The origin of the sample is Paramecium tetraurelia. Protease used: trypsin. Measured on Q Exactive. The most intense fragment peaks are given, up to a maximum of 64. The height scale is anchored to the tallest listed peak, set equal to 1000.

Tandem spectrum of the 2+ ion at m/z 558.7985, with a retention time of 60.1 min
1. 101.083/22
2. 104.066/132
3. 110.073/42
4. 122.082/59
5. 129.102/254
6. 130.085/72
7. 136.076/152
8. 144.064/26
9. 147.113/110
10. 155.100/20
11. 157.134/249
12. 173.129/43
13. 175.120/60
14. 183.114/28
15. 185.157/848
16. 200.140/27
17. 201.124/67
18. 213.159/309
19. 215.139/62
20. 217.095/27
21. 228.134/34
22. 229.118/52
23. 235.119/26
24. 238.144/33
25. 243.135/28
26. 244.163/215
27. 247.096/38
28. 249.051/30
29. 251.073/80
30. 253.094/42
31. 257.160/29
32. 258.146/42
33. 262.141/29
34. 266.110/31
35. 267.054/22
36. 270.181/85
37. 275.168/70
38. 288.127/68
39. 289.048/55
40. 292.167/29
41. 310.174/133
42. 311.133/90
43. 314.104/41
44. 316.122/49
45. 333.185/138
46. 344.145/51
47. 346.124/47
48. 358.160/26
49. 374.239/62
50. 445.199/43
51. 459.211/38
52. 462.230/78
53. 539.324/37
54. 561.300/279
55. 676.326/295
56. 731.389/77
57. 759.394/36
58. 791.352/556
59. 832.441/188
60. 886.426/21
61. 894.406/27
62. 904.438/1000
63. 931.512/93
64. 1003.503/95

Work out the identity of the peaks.
175.120  y1
201.124  int ID-CO
213.159  b2
229.118  int ID
333.185  y3
344.145  int IDD
445.199  y4-NH3
462.230  y4
561.300  y5
676.326  y6
791.352  y7
886.426  y8-H2O
904.438  y8
1003.503  y9

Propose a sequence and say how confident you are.
#1 LVIDDVEGTR, 0.99

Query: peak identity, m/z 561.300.
m/z 561.300 is due to y5, that is, the last 5 residues (VEGTR), charge 1+.

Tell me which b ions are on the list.
b2.

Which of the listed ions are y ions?
y1, y3, y4, y5, y6, y7, y8 and y9.